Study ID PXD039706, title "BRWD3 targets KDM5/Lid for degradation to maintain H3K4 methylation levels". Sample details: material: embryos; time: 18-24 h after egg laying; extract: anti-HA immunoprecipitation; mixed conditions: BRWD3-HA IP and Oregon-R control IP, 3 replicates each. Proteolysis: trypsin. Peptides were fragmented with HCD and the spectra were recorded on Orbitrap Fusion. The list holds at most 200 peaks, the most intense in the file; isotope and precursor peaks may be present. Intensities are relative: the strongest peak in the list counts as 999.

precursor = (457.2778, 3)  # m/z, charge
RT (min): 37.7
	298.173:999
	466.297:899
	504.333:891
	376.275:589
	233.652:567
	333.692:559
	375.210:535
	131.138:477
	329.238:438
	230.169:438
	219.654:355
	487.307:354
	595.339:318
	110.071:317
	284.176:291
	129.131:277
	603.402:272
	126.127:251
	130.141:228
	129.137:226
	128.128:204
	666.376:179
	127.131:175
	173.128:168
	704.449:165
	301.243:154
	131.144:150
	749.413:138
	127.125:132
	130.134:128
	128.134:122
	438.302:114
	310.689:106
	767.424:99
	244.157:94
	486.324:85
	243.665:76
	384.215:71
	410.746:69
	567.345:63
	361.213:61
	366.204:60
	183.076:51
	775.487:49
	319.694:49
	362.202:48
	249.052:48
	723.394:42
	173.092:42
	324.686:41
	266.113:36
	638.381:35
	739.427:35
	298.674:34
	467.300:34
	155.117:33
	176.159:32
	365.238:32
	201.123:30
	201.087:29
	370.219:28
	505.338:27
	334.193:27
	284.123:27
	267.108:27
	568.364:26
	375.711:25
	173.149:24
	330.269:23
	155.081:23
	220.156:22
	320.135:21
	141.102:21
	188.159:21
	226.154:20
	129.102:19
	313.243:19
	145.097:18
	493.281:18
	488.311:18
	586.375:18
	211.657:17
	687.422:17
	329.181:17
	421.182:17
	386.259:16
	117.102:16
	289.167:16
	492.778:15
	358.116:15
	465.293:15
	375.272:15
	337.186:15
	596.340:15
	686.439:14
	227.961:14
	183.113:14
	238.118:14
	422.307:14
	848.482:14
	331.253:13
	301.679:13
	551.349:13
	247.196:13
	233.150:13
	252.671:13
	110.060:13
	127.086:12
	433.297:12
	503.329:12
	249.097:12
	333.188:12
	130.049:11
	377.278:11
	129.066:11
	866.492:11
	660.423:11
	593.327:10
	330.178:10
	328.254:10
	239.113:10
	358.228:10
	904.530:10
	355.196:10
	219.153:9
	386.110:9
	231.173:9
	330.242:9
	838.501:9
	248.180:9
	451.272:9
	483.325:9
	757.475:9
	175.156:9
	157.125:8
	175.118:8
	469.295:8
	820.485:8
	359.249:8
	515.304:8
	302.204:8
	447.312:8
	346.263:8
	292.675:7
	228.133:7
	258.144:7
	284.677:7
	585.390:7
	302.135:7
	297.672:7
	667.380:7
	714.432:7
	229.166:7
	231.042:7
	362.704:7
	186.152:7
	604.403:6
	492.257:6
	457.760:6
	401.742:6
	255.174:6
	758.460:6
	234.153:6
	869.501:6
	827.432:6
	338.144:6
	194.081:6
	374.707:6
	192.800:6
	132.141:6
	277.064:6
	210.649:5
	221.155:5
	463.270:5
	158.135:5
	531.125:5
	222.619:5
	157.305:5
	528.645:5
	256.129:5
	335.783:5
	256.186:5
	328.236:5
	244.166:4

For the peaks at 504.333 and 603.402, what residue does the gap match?
The distance between the peaks is 99.069, which fits the residue mass of valine (V), 99.068.

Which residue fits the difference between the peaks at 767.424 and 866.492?
The residue matching the gap of 99.068 is valine (V), residue mass 99.068.

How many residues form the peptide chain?
The peptide has 8 residues.

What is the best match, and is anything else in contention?
#1 [TMT6plex]-VHEATVQK[TMT6plex] (0.99)

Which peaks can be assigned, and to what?
ion	m/z
y1	376.275
y2	504.333
y2++	252.671
y3	603.402
y3++	302.204
y4	704.449
y5	775.487
y6	904.530
b1	329.238
b2	466.297
b2++	233.652
b3	595.339
b3++	298.173
b4	666.376
b4++	333.692
b5	767.424
b5++	384.215
b6	866.492
y1-NH3	359.249
y2-H2O	486.324
y2-NH3	487.307
y2-NH3++	244.157
y3-H2O	585.390
y3-NH3	586.375
y4-H2O	686.439
y4-NH3	687.422
y5-H2O	757.475
y5-NH3	758.460
b3-H2O++	289.167
b4-H2O++	324.686
b5-H2O	749.413
b5-H2O++	375.210
b6-H2O	848.482
a1	301.243
a2	438.302
a3	567.345
a4	638.381
a5	739.427
a6	838.501
p-H2O+++	451.272
internal-AT-CO	145.097
internal-AT-H2O	155.081
internal-AT	173.092
internal-TV-CO	173.128
internal-EA-H2O	183.076
internal-TV-H2O	183.113
internal-EA	201.087
internal-TV	201.123
internal-VQ	228.133
internal-HE-CO	239.113
internal-HE-H2O	249.097
internal-HE	267.108
internal-EAT-H2O	284.123
internal-EAT	302.135
internal-HEA-H2O	320.135
internal-TVQ	329.181
internal-HEA	338.144
immonium H	110.071
tag ion	230.169
tag reporter	126.127
tag reporter	127.125
tag reporter	127.131
tag reporter	128.128
tag reporter	128.134
tag reporter	129.131
tag reporter	129.137
tag reporter	130.134
tag reporter	130.141
tag reporter	131.138
tag reporter	131.144
tag reporter iso1	132.141
tag ion iso1	231.173
b2++ iso1	234.153
b3++ iso1	298.674
b1 iso1	330.242
b4++ iso1	334.193
b5-H2O++ iso1	375.711
y1 iso1	377.278
b2 iso1	467.300
y2-NH3 iso1	488.311
y2 iso1	505.338
b3 iso1	596.340
y3 iso1	604.403
b4 iso1	667.380

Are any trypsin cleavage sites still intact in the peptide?
No missed sites.

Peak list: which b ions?
b1, b2, b3, b4, b5 and b6.

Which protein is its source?
hydroxyacylglutathione hydrolase (CG4365-RC, H1UUD4), residues 329 to 336; the same sequence is also encoded elsewhere (other genes: 1).

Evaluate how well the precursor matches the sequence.
The calculated m/z is 457.2783, so the error is -1.1 ppm.